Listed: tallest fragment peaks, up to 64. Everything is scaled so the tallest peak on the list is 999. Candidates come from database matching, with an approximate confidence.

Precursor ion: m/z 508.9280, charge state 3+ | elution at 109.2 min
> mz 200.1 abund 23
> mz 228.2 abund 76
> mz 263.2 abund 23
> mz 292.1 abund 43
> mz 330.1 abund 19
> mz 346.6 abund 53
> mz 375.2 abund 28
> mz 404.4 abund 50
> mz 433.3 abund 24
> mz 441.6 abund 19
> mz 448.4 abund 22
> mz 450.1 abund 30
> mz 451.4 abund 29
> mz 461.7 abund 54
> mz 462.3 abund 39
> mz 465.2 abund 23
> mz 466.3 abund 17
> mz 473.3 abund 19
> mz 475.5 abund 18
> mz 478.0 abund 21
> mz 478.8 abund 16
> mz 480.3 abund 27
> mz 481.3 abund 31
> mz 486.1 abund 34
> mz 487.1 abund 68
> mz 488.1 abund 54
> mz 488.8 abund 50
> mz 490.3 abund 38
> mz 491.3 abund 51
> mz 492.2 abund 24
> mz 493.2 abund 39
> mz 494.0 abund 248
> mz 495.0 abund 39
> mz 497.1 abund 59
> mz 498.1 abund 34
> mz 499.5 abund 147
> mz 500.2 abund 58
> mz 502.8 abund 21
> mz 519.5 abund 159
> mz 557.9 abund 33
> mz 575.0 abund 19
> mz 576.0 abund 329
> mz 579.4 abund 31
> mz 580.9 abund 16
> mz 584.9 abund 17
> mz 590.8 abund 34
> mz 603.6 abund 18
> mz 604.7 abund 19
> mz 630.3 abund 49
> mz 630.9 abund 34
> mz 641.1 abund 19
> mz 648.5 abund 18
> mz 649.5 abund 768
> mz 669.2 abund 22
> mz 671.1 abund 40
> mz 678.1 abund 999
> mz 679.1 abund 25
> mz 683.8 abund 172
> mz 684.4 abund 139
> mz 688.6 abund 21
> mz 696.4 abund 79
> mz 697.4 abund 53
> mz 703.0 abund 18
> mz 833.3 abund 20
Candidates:
1) [Carbamidomethyl]-LGFLDDDIERFK - 85%
Mods: carbamidomethylation on the N-terminus
Elemental formula: C69H105N17O22
Theoretical neutral mass: 1523.7620 Da
Mass error: +0.1 ppm
From protein: Uncharacterized protein YqaP (yqaP, P45913)
Position in protein: 48-59
Labelled peaks:
y4+ 579.4
y6++ 404.4
y8++ 519.5
y9++ 576.0
y10++ 649.5
y11++ 678.1
b2+ 228.2
b3+ 375.2
b7+ 833.3
a2+ 200.1

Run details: Species of origin: Bacillus subtilis subsp. subtilis str. 168. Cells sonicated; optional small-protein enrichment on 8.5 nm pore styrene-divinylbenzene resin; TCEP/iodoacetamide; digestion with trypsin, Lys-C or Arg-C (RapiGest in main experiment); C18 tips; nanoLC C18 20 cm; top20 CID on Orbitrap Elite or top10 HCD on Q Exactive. Conditions of this sample: strain: 168 trp+; material: cells; extract: Lys-C digest; method: LTQ Orbitrap Elite, CID. Digestion: trypsin. The experiment used CID for fragmentation. Fragment m/z values are accurate only to about 0.5.